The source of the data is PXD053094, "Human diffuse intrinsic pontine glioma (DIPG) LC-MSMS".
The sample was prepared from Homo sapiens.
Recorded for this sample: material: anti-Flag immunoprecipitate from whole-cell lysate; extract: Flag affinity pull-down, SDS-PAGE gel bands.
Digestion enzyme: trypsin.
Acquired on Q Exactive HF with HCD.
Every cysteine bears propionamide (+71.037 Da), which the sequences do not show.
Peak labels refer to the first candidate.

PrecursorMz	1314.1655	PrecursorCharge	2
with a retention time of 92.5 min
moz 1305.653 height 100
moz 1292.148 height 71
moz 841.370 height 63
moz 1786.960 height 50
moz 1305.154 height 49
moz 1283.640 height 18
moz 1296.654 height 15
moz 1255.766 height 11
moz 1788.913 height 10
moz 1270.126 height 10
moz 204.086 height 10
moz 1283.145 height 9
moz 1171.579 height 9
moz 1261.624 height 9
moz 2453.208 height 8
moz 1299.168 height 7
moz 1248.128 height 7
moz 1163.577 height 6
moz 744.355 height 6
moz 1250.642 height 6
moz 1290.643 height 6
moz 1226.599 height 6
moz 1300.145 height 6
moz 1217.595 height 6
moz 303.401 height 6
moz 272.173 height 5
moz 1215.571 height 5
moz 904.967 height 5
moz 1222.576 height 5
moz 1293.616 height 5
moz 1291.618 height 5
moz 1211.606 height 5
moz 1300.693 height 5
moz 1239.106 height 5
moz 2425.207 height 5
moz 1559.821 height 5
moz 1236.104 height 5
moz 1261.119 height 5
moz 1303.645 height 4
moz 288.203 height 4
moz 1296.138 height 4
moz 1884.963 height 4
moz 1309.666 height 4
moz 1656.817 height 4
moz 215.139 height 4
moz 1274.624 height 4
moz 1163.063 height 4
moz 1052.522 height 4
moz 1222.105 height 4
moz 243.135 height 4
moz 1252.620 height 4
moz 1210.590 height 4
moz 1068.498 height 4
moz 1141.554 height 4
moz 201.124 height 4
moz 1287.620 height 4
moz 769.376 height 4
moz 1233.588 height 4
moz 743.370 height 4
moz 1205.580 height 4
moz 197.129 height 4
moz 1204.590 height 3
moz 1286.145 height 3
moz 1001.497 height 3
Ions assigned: no assignments
Shortlist: no confident match